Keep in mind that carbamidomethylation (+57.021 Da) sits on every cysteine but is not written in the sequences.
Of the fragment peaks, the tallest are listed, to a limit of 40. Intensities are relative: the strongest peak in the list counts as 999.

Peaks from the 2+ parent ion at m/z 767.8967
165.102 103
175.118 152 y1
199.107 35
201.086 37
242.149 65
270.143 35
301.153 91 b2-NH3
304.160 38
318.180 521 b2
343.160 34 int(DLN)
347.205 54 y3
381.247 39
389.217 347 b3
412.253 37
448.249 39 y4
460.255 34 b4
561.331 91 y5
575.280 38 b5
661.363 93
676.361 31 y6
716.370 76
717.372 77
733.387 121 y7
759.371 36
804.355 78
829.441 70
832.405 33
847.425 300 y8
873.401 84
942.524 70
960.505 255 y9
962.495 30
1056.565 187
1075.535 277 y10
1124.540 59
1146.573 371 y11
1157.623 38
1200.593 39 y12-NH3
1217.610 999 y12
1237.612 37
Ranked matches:
1. (ac)-FKAADLNGDLTATR | 95%
PTMs: acetylation on the N-terminus
Theoretical neutral mass: 1533.7787 Da
Error: +0.1 ppm
Cleavages seen: 11 of 13
Protein's organism: Homo sapiens
Order taken from the database: F1-K2, A12-T13

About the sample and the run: Origin (species): Homo sapiens. Experimental condition: run type: fraction series; strain: Jurkat; material: cell lysate; extract: ubiquitinated peptides (COFRADIC enrichment); method: Q Exactive. The peptides result from digestion with trypsin. The fragments were produced by HCD.